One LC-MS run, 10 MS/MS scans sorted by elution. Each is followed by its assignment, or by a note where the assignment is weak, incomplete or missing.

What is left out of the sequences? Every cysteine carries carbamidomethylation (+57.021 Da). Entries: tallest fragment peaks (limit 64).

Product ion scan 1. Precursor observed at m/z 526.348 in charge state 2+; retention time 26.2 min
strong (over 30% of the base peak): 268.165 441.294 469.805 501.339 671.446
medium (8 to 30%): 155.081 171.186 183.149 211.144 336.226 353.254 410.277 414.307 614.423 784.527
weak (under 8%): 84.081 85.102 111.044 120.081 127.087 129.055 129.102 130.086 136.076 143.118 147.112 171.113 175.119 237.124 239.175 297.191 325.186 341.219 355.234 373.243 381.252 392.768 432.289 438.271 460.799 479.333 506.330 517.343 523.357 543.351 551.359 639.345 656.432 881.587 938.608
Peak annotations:
147.112	y1+ +K
414.307	y3+ +PK[Trimethyl]
501.339	y4+ +S
614.423	y5+ +L
671.446	y6+ +G
336.226	y6++
784.527	y7+ +L
392.768	y7++
881.587	y8+ +P
441.294	y8++
938.608	y9+ +G
469.805	y9++
171.113	b2+ +IG
268.165	b3+ +P
381.252	b4+ +L
438.271	b5+ +G
551.359	b6+ +L
129.102	y1-H2O+
130.086	y1-NH3+
432.289	y8-H2O++
460.799	y9-H2O++
143.118	a2+
353.254	a4+
410.277	a5+
523.357	a6+
517.343	p-H2O++
127.087	internal-GP-CO
155.081	internal-GP
183.149	internal-PL-CO
211.144	internal-PL
325.186	internal-GPLG
355.234	internal-SPK[Trimethyl]
84.081	imm(K-NH3)
Top candidate: IGPLGLSPK[Trimethyl]K, 0.90
Mods: trimethylation on K9; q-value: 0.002

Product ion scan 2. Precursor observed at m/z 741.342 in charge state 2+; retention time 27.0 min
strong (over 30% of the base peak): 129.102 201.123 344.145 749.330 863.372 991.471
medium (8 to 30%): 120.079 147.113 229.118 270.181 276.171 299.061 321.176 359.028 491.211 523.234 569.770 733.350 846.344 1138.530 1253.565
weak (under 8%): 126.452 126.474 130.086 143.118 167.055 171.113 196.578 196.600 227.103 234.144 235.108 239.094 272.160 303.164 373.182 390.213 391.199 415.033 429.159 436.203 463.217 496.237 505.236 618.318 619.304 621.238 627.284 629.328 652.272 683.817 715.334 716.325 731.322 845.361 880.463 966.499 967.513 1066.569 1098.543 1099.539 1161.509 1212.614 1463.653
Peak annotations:
147.113	y1+ +K
234.144	y2+ +S
321.176	y3+ +S
436.203	y4+ +D
523.234	y5+ +S
652.272	y6+ +E
749.330	y7+ +P
863.372	y8+ +N
991.471	y9+ +K
496.237	y9++
1138.530	y10+ +F
569.770	y10++
1253.565	y11+ +D
627.284	y11++
229.118	b2+ +DL
344.145	b3+ +D
491.211	b4+ +F
619.304	b5+ +K
733.350	b6+ +N
1161.509	b10+
129.102	y1-H2O+
130.086	y1-NH3+
303.164	y3-H2O+
731.322	y7-H2O+
845.361	y8-H2O+
846.344	y8-NH3+
715.334	b6-H2O+
716.325	b6-NH3+
201.123	a2+
463.217	a4+
227.103	internal-PE
276.171	internal-FK
390.213	internal-FKN
391.199	internal-DFK
429.159	internal-PESD
505.236	internal-DFKN
120.079	imm(F)
Top candidate: DLDFKNPESDSSK, 0.99
Mods: none; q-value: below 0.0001

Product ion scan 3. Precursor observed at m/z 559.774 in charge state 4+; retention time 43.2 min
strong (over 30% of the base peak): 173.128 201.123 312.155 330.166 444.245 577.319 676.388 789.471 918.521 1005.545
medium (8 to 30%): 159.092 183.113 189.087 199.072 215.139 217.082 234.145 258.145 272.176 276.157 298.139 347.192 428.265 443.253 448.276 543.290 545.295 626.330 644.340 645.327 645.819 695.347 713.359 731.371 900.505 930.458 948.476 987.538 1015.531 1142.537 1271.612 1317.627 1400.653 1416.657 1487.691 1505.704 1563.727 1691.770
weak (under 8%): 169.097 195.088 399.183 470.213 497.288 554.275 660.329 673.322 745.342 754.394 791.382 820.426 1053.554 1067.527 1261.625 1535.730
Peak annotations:
276.157	y2+ +EK
347.192	y3+ +A
444.245	y4+ +P
545.295	y5+ +T
820.426	y7+ +FQ
948.476	y9+ +GA
1142.537	y11+ +GH
645.327	y12++ +F
1505.704	y14+ +SE
428.265	b3+ +KWI
543.290	b4+ +D
644.340	b5+ +T
731.371	b6+ +S
673.322	b12++
1416.657	b13+ +A
1563.727	b14+ +F
1691.770	b15+ +Q
258.145	y2-H2O+
330.166	y3-NH3+
930.458	y9-H2O+
1067.527	y10-H2O+
1271.612	y12-H2O+
1400.653	y13-H2O+
1487.691	y14-H2O+
626.330	b5-H2O+
713.359	b6-H2O+
1535.730	a14+
298.139	internal-PAE
159.092	imm(W)
Top candidate: KWIDTSSEFGHGAFQTPAEK, 0.99
Mods: none; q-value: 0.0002

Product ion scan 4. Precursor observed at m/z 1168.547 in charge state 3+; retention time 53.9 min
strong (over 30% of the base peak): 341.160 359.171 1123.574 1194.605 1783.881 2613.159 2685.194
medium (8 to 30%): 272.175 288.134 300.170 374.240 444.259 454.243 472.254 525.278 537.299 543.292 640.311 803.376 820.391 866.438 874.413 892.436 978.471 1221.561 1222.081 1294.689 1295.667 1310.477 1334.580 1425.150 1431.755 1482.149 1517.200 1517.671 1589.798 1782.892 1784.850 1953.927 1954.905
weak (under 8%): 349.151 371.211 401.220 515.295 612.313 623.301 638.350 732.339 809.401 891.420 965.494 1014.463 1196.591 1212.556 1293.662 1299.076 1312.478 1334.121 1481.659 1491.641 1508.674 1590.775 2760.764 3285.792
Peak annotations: no assignments
Top candidate: unassigned

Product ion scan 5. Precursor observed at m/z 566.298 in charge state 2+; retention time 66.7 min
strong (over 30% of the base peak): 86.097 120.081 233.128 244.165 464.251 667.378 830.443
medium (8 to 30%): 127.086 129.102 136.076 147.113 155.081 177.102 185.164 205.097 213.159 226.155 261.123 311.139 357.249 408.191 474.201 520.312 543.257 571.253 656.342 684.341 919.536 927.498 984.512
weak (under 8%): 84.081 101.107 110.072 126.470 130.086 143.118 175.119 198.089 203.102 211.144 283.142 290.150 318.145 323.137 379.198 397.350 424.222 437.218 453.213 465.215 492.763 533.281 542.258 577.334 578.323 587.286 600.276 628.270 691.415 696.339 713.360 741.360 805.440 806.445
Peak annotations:
147.113	y1+ +K
244.165	y2+ +P
357.249	y3+ +L
520.312	y4+ +Y
667.378	y5+ +F
830.443	y6+ +Y
927.498	y7+ +P
464.251	y7++
984.512	y8+ +G
492.763	y8++
205.097	b2+ +FG
465.215	b4+ +PY
129.102	y1-H2O+
130.086	y1-NH3+
226.155	y2-H2O+
177.102	a2+
437.218	a4+
127.086	internal-GP-CO
155.081	internal-GP
211.144	internal-LP
233.128	internal-PY-CO
261.123	internal-PY
283.142	internal-YF-CO
311.139	internal-YF
318.145	internal-GPY
408.191	internal-PYF
424.222	internal-FYL
474.201	internal-YFY
571.253	internal-PYFY
587.286	internal-YFYL
684.341	internal-PYFYL
84.081	imm(K-NH3)
86.097	imm(L/I)
101.107	imm(K)
120.081	imm(F)
136.076	imm(Y)
Top candidate: FGPYFYLPK, 0.99
Mods: none; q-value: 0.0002

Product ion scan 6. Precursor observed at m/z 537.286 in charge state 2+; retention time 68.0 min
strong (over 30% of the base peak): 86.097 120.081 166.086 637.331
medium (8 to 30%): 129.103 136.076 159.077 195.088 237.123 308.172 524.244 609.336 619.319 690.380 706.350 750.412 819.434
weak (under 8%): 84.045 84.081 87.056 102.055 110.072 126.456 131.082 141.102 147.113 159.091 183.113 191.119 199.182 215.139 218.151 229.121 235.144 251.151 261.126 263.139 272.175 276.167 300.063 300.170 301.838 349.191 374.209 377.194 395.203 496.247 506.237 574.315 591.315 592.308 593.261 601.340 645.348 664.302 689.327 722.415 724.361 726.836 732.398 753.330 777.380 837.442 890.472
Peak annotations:
166.086	y1+ +F
237.123	y2+ +A
195.088	b2+ +GH
308.172	b3+ +L
395.203	b4+ +S
524.244	b5+ +E
637.331	b6+ +I
750.412	b7+ +L
837.442	b8+ +S
377.194	b4-H2O+
506.237	b5-H2O+
619.319	b6-H2O+
732.398	b7-H2O+
819.434	b8-H2O+
890.472	b9-H2O+
609.336	a6+
722.415	a7+
131.082	internal-SA-CO
159.077	internal-SA
251.151	internal-HL
84.045	imm(E-H2O)
86.097	imm(L/I)
102.055	imm(E)
110.072	imm(H)
120.081	imm(F)
Top candidate: GHLSEILSAF, 0.99
Mods: none; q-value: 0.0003

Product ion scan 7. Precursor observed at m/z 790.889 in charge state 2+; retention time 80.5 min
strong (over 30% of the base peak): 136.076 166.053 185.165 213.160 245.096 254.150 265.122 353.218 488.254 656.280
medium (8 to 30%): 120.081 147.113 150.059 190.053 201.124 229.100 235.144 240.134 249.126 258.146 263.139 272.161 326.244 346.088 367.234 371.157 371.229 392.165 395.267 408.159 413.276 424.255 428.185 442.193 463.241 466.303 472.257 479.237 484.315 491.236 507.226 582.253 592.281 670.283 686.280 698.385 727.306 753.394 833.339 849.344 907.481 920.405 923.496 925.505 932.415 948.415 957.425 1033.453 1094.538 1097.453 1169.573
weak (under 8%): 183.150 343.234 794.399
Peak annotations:
166.053	y1+ +M[Oxidation]
265.122	y2+ +V
428.185	y3+ +Y
656.280	y5+ +PM
1097.453	y10+
213.160	b2+ +VI
326.244	b3+ +I
413.276	b4+ +S
484.315	b5+ +A
925.505	b10+
201.124	y2-CH4SO+
592.281	y5-CH4SO+
395.267	b4-H2O+
466.303	b5-H2O+
907.481	b10-H2O+
185.165	a2+
229.100	internal-PM
235.144	internal-YV-CO
254.150	internal-ISA-H2O
263.139	internal-YV
272.161	internal-ISA
371.157	internal-PSAD
392.165	internal-PMY
442.193	internal-PSADA
491.236	internal-PMYV
136.076	imm(Y)
Top candidate: VIISAPSADAPMYVM[Oxidation], 0.98
Mods: oxidation on M15

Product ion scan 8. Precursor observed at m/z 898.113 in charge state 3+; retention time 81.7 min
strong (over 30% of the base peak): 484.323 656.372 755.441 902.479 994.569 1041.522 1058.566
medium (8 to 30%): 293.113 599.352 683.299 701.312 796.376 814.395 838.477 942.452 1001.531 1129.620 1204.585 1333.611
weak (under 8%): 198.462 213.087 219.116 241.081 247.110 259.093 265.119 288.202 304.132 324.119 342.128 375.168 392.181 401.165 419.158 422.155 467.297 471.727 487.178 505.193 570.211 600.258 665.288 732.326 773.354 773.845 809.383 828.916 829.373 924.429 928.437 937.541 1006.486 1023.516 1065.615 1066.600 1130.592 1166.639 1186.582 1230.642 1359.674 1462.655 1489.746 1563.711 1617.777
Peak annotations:
288.202	y2+ +LR
484.323	y4+ +PV
599.352	y5+ +D
656.372	y6+ +G
755.441	y7+ +V
902.479	y8+ +M[Oxidation]
1001.531	y9+ +V
1058.566	y10+ +G
1129.620	y11+ +A
1230.642	y12+ +T
1359.674	y13+ +E
401.165	b4+
600.258	b6+ +QA
701.312	b7+ +T
814.395	b8+ +I
942.452	b9+ +Q
1041.522	b10+ +V
1204.585	b11+ +Y
1333.611	b12+ +E
1462.655	b13+ +E
1563.711	b14+ +T
467.297	y4-NH3+
838.477	y8-CH4SO+
937.541	y9-CH4SO+
994.569	y10-CH4SO+
683.299	b7-H2O+
796.376	b8-H2O+
924.429	b9-H2O+
1023.516	b10-H2O+
1186.582	b11-H2O+
213.087	internal-DP
219.116	internal-VM[Oxidation]-CO
241.081	internal-EE-H2O
247.110	internal-VM[Oxidation]
259.093	internal-EE
265.119	internal-YE-CO
293.113	internal-YE
304.132	internal-GVM[Oxidation]
375.168	internal-AGVM[Oxidation]
392.181	internal-VYE
419.158	internal-M[Oxidation]VGD
422.155	internal-YEE
Top candidate: IN[Deamidated]GDQATIQVYEETAGVM[Oxidation]VGDPVLR, 0.95
Mods: deamidation on N2 and oxidation on M18; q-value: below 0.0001

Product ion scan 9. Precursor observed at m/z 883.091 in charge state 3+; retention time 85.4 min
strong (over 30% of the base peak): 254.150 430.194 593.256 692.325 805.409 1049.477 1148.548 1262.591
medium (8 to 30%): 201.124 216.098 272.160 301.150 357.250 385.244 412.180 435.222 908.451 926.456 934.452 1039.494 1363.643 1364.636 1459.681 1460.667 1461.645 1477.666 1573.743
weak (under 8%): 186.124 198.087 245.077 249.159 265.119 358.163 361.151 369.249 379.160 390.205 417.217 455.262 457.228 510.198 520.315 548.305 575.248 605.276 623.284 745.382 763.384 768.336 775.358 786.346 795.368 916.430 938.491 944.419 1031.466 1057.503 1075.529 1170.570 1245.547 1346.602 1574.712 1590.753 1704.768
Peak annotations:
301.150	y3+ +N[Ammonia-loss]GK
430.194	y4+ +E
593.256	y5+ +Y
692.325	y6+ +V
805.409	y7+ +L
934.452	y8+ +E
1049.477	y9+ +D
1148.548	y10+ +V
1262.591	y11+ +N
1363.643	y12+ +T
1477.666	y13+ +N
1590.753	y14+ +L
201.124	b2+ +LS
272.160	b3+ +A
385.244	b4+ +I
548.305	b5+ +Y
926.456	b9+
1057.503	b10+ +M
186.124	y2-H2O+
412.180	y4-H2O+
575.248	y5-H2O+
916.430	y8-H2O+
1031.466	y9-H2O+
1245.547	y11-NH3+
623.284	y11-NH3++
1346.602	y12-NH3+
1459.681	y13-H2O+
1460.667	y13-NH3+
1573.743	y14-NH3+
1704.768	y15-NH3+
254.150	b3-H2O+
745.382	b8-H2O+
908.451	b9-H2O+
1039.494	b10-H2O+
357.250	a4+
520.315	a5+
198.087	internal-NT-H2O
216.098	internal-NT
245.077	internal-DE
265.119	internal-TY
358.163	internal-DEL
379.160	internal-YGGT
435.222	internal-SAIY
457.228	internal-VDEL
1364.636	y12+ iso1
Top candidate: LSAIYGGTYMLNTNVDELVYEN[Ammonia-loss]GK, 0.75

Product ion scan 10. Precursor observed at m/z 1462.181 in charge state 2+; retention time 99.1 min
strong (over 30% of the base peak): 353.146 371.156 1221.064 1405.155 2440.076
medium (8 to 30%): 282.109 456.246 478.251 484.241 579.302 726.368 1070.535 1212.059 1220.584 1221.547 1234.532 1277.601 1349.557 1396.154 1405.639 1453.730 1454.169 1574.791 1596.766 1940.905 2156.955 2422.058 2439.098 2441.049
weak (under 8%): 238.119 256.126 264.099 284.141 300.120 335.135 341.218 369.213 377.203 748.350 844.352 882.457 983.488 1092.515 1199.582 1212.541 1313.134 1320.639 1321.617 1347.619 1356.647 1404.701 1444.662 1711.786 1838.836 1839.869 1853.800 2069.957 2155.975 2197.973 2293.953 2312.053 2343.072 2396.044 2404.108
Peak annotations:
377.203	y3+ +TEK
478.251	y4+ +T
579.302	y5+ +T
726.368	y6+ +F
882.457	y8+ +GV
983.488	y9+ +T
1070.535	y10+ +S
1199.582	y11+ +E
1574.791	y14+ +YIV
1711.786	y15+ +D[Cation:Na]
1839.869	y17+ +GA
1940.905	y18+ +T
2069.957	y19+ +E
2156.955	y20+ +S
2343.072	y21+ +W
2440.076	y22+ +P
1220.584	y22++
300.120	b3+ +DPS
371.156	b4+ +A
484.241	b5+ +I
1212.541	b12+
1349.557	b13+ +D[Cation:Na]
1853.800	b17+
2197.973	b21+
1212.059	y22-NH3++
1347.619	y25-NH3++
1396.154	y26-NH3++
282.109	b3-H2O+
353.146	b4-H2O+
456.246	a5+
284.141	internal-PW
369.213	internal-PSAI
Top candidate: DPSAIPWSETGADYIVESTGVFTTTEK with a sodium ion in place of a proton (+21.982 Da) (unlocalised), 0.90

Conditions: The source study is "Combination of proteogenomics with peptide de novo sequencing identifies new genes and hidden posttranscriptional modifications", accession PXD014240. This sample is of Sordaria macrospora origin. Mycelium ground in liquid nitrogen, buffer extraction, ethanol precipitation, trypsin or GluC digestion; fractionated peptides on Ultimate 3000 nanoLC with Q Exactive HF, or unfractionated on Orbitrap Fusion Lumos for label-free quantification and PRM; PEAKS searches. Experimental condition: strain: R19027 (wild type); genotype: wild type; genome: PRJNA391581; material: mycelium; time: 7 days; medium: BMM liquid medium; method: trypsin digestion, pH 8. Cleavage enzyme: trypsin.